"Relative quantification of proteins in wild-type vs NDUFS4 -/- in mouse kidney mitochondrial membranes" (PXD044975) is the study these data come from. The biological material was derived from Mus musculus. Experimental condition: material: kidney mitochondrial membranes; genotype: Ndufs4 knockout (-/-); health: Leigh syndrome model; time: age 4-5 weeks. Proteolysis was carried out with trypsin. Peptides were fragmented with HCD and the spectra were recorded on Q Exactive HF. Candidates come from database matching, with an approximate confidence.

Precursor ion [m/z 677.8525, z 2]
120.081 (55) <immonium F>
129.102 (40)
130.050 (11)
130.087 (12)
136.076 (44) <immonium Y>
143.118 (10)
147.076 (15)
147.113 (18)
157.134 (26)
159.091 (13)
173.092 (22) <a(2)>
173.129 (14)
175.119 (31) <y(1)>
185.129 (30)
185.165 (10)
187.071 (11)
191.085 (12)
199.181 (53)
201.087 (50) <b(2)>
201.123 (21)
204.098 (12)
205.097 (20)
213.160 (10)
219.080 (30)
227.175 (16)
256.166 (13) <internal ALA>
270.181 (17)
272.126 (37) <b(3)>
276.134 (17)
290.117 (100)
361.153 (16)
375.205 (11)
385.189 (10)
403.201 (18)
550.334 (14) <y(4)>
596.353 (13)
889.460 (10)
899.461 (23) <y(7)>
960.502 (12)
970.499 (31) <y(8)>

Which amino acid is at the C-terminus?
R (arginine).

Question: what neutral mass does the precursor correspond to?
The neutral mass is 1353.690 Da, from (m/z − 1.00728) × 2.

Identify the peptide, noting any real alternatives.
AEALASFDYIVR - 99%

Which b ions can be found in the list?
b2 and b3.

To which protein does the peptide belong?
Prostaglandin E synthase 2 (Ptges2, Q8BWM0), residues 254 to 265.

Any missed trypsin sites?
Missed cleavages: none.